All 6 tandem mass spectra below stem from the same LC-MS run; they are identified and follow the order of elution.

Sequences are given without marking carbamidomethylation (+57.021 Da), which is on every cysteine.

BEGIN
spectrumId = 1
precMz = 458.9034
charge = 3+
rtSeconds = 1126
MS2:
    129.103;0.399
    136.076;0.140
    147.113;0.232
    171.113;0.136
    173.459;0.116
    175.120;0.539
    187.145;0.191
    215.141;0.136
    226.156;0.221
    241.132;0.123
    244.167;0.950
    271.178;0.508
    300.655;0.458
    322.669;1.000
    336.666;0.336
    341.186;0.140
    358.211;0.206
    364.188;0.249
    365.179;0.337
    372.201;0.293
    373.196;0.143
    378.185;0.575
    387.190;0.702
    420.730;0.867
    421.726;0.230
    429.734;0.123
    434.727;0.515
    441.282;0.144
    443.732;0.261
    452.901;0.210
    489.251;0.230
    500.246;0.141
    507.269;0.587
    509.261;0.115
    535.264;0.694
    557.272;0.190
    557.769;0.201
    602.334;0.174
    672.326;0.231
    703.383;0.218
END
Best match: TRNYHTLMNPK
Confidence: 0.99
Matched intensity: 69%
Labelled peaks: y1-H2O at 129.103 | imm Y at 136.076 | y1 at 147.113 | TL-CO internal at 187.145 | TL internal at 215.141 | y2-H2O at 226.156 | b2-NH3 at 241.132 | y2 at 244.167 | b5 2+ at 336.666 | y3-NH3 at 341.186 | y3 at 358.211 | b3 at 372.201 | b6-H2O 2+ at 378.185 | b6 2+ at 387.190 | y7 2+ at 420.730 | b7-H2O 2+ at 434.727 | b7 2+ at 443.732 | prec-H2O 3+ at 452.901 | y4 at 489.251 | b8-H2O 2+ at 500.246 | a4 at 507.269 | b4 at 535.264 | b9-H2O 2+ at 557.272 | b9-H2O 2+ isotope at 557.769 | y5 at 602.334 | b5 at 672.326 | y6 at 703.383

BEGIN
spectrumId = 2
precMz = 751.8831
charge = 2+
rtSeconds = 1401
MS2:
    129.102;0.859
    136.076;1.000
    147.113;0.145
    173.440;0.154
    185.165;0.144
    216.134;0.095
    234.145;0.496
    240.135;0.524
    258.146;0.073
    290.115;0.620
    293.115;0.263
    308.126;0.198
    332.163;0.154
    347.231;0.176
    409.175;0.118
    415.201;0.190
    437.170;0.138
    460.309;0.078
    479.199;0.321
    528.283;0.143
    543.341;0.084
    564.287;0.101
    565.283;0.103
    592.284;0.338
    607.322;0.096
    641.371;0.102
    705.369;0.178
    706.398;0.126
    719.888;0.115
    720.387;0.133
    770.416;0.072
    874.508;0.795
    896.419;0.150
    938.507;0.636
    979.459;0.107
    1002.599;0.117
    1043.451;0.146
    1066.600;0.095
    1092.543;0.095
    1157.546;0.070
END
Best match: GSYEKPAYM[Oxidation]IISK
Confidence: 0.99
Matched intensity: 86%
Labelled peaks: y1-H2O at 129.102 | imm Y at 136.076 | y1 at 147.113 | y2-H2O at 216.134 | y2 at 234.145 | EK-H2O internal at 240.135 | EK internal at 258.146 | b3-H2O at 290.115 | YE internal at 293.115 | b3 at 308.126 | PAY internal at 332.163 | y3 at 347.231 | a4 at 409.175 | b4 at 437.170 | y4 at 460.309 | PAYM[Oxidation] internal at 479.199 | PAYM[Oxidation]I internal at 592.284 | PAYM[Oxidation]II internal at 705.369 | prec-CH4SO 2+ at 719.888 | prec-CH4SO 2+ isotope at 720.387 | y6 at 770.416 | y8-CH4SO at 874.508 | b8 at 896.419 | y8 at 938.507 | b9-CH4SO at 979.459 | y9-CH4SO at 1002.599 | b9 at 1043.451 | y9 at 1066.600 | b10-CH4SO at 1092.543

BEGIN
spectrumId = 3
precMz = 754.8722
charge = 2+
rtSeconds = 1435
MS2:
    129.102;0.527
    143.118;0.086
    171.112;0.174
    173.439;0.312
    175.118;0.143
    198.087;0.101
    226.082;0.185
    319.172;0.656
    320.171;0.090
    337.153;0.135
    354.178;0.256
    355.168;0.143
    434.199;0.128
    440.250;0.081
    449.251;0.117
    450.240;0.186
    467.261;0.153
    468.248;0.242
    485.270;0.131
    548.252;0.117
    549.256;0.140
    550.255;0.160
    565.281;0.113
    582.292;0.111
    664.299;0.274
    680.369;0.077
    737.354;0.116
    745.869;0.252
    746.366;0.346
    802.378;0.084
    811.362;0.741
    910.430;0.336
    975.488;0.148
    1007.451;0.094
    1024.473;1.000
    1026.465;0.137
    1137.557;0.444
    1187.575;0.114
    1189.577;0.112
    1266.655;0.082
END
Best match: QDKINVFTEDGSR
Confidence: 0.99
Matched intensity: 65%
Labelled peaks: y1 at 175.118 | b2-H2O at 226.082 | y3 at 319.172 | b3-H2O at 354.178 | b3-NH3 at 355.168 | y4 at 434.199 | b4-H2O at 467.261 | b4-NH3 at 468.248 | b4 at 485.270 | b5-NH3 at 582.292 | y6 at 664.299 | b6-H2O at 680.369 | prec-H2O 2+ at 745.869 | prec-NH3 2+ at 746.366 | y7 at 811.362 | y8 at 910.430 | y9-NH3 at 1007.451 | y9 at 1024.473 | y10 at 1137.557

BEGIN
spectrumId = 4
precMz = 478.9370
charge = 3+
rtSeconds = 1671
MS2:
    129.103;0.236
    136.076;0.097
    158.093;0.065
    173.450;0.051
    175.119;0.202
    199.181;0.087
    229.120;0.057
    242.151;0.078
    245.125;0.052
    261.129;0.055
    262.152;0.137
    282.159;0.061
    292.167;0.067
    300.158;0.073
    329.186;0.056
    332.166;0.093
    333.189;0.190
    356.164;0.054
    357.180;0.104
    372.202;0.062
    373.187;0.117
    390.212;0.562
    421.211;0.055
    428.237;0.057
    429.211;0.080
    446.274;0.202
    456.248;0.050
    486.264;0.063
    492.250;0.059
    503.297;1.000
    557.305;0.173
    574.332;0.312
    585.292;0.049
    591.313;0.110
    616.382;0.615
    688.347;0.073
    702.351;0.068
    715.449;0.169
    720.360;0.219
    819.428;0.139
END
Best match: YKEAVEVLLQSR
Confidence: 0.98
Matched intensity: 68%
Labelled peaks: imm Y at 136.076 | y1-NH3 at 158.093 | y1 at 175.119 | VE internal at 229.120 | LQ internal at 242.151 | y2-NH3 at 245.125 | y2 at 262.152 | b2 at 292.167 | EAV internal at 300.158 | KEA internal at 329.186 | y3-H2O at 372.202 | y3-NH3 at 373.187 | y3 at 390.212 | b3 at 421.211 | y4-NH3 at 486.264 | b4 at 492.250 | y4 at 503.297 | b5 at 591.313 | y5 at 616.382 | b6-H2O at 702.351 | y6 at 715.449 | b6 at 720.360 | b7 at 819.428

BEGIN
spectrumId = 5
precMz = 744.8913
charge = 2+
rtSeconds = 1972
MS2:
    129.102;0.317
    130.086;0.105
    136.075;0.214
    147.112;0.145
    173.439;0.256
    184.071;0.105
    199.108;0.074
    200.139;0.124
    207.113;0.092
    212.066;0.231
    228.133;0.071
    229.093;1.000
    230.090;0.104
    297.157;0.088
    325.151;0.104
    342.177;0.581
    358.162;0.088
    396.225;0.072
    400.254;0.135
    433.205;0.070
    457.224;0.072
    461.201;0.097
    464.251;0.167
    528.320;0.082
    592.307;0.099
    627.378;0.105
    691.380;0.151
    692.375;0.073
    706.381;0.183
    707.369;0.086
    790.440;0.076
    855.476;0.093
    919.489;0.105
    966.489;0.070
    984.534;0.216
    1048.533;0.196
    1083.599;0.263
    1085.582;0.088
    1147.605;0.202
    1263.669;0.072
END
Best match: NNIVEEVVQGM[Oxidation]IK
Confidence: 0.99
Matched intensity: 69%
Labelled peaks: y1-H2O at 129.102 | y1-NH3 at 130.086 | y1 at 147.112 | NI-CO internal at 200.139 | b2-NH3 at 212.066 | NI internal at 228.133 | b2 at 229.093 | b3-NH3 at 325.151 | b3 at 342.177 | VEE internal at 358.162 | y4-CH4SO at 400.254 | y4 at 464.251 | y5 at 592.307 | y6-CH4SO at 627.378 | y6 at 691.380 | y7 at 790.440 | y8 at 919.489 | y9-CH4SO at 984.534 | y9 at 1048.533 | y10-CH4SO at 1083.599 | y10 at 1147.605

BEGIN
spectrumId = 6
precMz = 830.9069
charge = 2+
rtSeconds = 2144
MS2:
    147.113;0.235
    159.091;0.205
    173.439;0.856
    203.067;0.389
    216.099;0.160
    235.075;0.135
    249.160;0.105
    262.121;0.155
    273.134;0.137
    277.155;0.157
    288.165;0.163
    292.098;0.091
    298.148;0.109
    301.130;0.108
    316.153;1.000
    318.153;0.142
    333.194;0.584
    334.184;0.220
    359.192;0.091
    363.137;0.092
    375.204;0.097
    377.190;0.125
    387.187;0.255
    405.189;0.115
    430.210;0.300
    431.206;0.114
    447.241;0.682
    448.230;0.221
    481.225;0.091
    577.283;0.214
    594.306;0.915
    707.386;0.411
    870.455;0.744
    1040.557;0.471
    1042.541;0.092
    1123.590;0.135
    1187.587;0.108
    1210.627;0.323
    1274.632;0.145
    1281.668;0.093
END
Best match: SDLASM[Oxidation]GIYIFNWK
Confidence: 0.99
Matched intensity: 78%
Labelled peaks: y1 at 147.113 | imm W at 159.091 | b2 at 203.067 | SM[Oxidation] internal at 235.075 | IY-CO internal at 249.160 | FN internal at 262.121 | NW-CO internal at 273.134 | IY internal at 277.155 | SM[Oxidation]G internal at 292.098 | NW internal at 301.130 | b3 at 316.153 | y2 at 333.194 | a4 at 359.192 | ASM[Oxidation]G internal at 363.137 | IFN internal at 375.204 | b4 at 387.187 | y3-NH3 at 430.210 | y3 at 447.241 | y4-NH3 at 577.283 | y4 at 594.306 | y5 at 707.386 | y6 at 870.455 | y8 at 1040.557 | y9-CH4SO at 1123.590 | y9 at 1187.587 | y10-CH4SO at 1210.627 | y10 at 1274.632 | y11-CH4SO at 1281.668

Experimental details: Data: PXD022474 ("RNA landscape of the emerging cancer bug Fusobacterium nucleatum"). The origin of the sample is Fusobacterium nucleatum subsp. nucleatum ATCC 23726. Sample conditions: strain: ATCC 23726. Proteolytic enzyme: trypsin. Instrument = Orbitrap Fusion; fragmentation = HCD.